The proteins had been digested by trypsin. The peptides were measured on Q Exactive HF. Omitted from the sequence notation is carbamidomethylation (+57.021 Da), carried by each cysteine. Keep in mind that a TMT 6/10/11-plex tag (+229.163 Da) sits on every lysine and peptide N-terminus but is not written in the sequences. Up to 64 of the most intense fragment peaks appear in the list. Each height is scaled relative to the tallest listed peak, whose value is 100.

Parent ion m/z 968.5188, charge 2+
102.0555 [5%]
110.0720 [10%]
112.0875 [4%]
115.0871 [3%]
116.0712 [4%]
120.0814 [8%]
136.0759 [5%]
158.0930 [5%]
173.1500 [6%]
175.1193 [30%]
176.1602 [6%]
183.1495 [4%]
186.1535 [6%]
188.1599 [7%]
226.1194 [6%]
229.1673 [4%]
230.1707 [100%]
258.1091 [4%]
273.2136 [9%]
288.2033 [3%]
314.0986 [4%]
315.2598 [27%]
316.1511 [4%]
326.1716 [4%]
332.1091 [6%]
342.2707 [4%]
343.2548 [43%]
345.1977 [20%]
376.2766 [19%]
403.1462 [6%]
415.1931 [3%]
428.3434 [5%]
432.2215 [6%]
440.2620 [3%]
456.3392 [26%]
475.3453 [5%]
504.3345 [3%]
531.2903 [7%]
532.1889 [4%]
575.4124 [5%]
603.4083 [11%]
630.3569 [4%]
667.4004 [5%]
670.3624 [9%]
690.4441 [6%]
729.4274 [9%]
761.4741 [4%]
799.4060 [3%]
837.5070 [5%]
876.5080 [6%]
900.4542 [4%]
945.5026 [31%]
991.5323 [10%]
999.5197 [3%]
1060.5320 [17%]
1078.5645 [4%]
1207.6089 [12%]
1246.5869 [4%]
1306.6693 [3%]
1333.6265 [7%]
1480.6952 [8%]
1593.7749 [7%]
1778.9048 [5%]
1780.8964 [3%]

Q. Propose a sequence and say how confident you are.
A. LLFSADDSEVVVGAER
Reliability: very high, 99%

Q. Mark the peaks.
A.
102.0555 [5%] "imm. E"
110.0720 [10%] "none"
112.0875 [4%] "imm. R-NH3"
115.0871 [3%] "none"
116.0712 [4%] "none"
120.0814 [8%] "imm. F"
136.0759 [5%] "none"
158.0930 [5%] "y1-NH3"
173.1500 [6%] "none"
175.1193 [30%] "y1"
176.1602 [6%] "none"
183.1495 [4%] "none"
186.1535 [6%] "none"
188.1599 [7%] "none"
226.1194 [6%] "none"
229.1673 [4%] "none"
230.1707 [100%] "intact tag"
258.1091 [4%] "internal GAE"
273.2136 [9%] "none"
288.2033 [3%] "none"
314.0986 [4%] "internal DSE-H2O"
315.2598 [27%] "a1"
316.1511 [4%] "internal SEV"
326.1716 [4%] "none"
332.1091 [6%] "internal DSE"
342.2707 [4%] "none"
343.2548 [43%] "b1"
345.1977 [20%] "none"
376.2766 [19%] "none"
403.1462 [6%] "none"
415.1931 [3%] "y4-NH3"
428.3434 [5%] "a2"
432.2215 [6%] "y4"
440.2620 [3%] "none"
456.3392 [26%] "b2"
475.3453 [5%] "none"
504.3345 [3%] "none"
531.2903 [7%] "y5"
532.1889 [4%] "none"
575.4124 [5%] "a3"
603.4083 [11%] "b3"
630.3569 [4%] "y6"
667.4004 [5%] "none"
670.3624 [9%] "none"
690.4441 [6%] "b4"
729.4274 [9%] "y7"
761.4741 [4%] "b5"
799.4060 [3%] "none"
837.5070 [5%] "none"
876.5080 [6%] "b6"
900.4542 [4%] "none"
945.5026 [31%] "y9"
991.5323 [10%] "b7"
999.5197 [3%] "none"
1060.5320 [17%] "y10"
1078.5645 [4%] "b8"
1207.6089 [12%] "b9"
1246.5869 [4%] "y12"
1306.6693 [3%] "b10"
1333.6265 [7%] "y13"
1480.6952 [8%] "y14"
1593.7749 [7%] "y15"
1778.9048 [5%] "none"
1780.8964 [3%] "none"

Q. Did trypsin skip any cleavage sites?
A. Missed cleavages: none.